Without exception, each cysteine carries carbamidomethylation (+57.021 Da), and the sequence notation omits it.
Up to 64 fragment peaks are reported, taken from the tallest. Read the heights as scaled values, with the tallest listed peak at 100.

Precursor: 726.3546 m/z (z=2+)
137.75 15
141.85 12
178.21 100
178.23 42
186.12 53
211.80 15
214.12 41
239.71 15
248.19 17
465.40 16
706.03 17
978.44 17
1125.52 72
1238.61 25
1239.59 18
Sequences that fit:
1. NVIFEDEEK(gg)SK: 80%
2. NVIFEDEEKSK(gg): 10%
The peaks do not settle the modification site.
Protein's organism: Homo sapiens; Precursor neutral mass: 1450.695 Da
Interpreted peaks under the best match:
ion	m/z
a2	186.12
b2	214.12
y7	978.44
y8	1125.52
y9	1238.61

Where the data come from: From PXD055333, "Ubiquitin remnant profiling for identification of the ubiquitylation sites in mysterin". Taxonomy: Homo sapiens. Sample details: strain: HEK293T; material: cells; genotype: mysterin ATPase mutant (K2426A/K2775A) overexpression; extract: K-ε-GG ubiquitin remnant peptide enrichment. Digest: trypsin. Fragment spectra were generated by HCD and measured on Orbitrap Fusion Lumos.